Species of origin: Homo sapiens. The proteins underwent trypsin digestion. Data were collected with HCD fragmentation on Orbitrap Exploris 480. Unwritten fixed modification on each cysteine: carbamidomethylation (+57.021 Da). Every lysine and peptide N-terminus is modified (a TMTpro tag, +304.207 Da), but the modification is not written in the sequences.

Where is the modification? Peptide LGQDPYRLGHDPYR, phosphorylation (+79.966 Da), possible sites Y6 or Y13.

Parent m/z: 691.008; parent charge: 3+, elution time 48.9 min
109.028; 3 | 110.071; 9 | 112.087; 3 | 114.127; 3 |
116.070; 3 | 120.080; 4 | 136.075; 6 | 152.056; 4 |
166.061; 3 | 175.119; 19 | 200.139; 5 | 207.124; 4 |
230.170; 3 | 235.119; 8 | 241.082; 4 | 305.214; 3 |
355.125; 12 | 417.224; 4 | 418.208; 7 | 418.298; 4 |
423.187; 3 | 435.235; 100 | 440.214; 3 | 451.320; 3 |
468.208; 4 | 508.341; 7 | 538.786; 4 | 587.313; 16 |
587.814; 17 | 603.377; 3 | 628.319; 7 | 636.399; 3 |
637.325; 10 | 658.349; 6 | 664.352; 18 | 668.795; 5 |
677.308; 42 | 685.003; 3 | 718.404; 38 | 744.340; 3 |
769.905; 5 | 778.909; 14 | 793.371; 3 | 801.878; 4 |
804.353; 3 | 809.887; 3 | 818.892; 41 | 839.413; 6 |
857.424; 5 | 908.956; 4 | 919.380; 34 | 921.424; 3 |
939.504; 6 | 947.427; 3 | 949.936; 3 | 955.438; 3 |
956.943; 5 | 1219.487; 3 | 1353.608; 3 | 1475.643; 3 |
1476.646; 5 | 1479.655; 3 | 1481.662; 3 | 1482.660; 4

The peptide is LGQDPY[Phospho]RLGHDPYR; the site is Y6. Ion(s) y3 at 435.235, b11^2+ at 818.892 and y7 at 857.424: match for Y6, no match for Y13.

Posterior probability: 99%
Ion assignments: immonium H (110.07), immonium R-17 (112.09), immonium Y (136.08), y1 (175.12), cleaved tag (305.21), y3-18 (417.22), y3-17 (418.21), b1 (418.30), y3 (435.24), b3 (603.38), parent-98^3+ (658.35), y10-17^2+ (668.80), y10^2+ (677.31), parent-18^3+ (685.00), b4 (718.40), y6 (744.34), int. PY[Phospho]RLGH (804.35), b11-18^2+ (809.89), b11^2+ (818.89), y7-18 (839.41), y7 (857.42), y10 (1353.61)